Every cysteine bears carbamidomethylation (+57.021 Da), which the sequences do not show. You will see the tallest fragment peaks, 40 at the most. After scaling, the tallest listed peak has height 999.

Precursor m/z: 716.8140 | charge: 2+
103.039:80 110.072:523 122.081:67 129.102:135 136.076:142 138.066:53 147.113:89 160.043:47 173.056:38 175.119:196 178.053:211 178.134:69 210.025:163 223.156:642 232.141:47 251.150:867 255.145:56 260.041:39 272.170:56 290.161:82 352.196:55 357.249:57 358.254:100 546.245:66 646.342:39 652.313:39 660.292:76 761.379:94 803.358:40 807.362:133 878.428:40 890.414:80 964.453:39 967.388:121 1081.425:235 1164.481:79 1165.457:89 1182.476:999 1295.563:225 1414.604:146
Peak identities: Imm-H = 110.072 | y_1 = 175.119 | a_2 = 223.156 | b_2 = 251.150 | y_2-NH3 = 255.145 | y_2 = 272.170 | b_3 = 352.196 | y_5 = 546.245 | y_6 = 660.292 | y_7 = 807.362 | y_8 = 967.388 | y_9 = 1081.425 | y_10-H2O = 1164.481 | y_10-NH3 = 1165.457 | y_10 = 1182.476 | y_11 = 1295.563
Match: HLTNCFNGGCPR
Confidence: 99%
Calculated mass: 1431.6136 Da
Error: -0.1 ppm
Backbone bonds with an ion: 9 of 11
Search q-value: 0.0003
Protein: Deoxycytidylate deaminase (DCD1, P06773)
Position in protein: 206-217
Organism: Saccharomyces cerevisiae
Measured neutral mass: 1431.613 Da
Order not fixed by the main ion series: G8-C10

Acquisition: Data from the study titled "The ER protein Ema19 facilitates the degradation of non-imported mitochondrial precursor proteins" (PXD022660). The study's record names Chlamydomonas reinhardtii and Saccharomyces cerevisiae. Recorded for this sample: material: cell lysate; medium: full medium with 2% glucose; extract: GFP-Trap co-immunoprecipitation, on-bead tryptic digest. Proteins were subjected to digestion with trypsin. The instrument in this experiment was Q Exactive HF. Peaks come from MaxQuant's processed lists, in which most multiply charged fragments are given as 1+.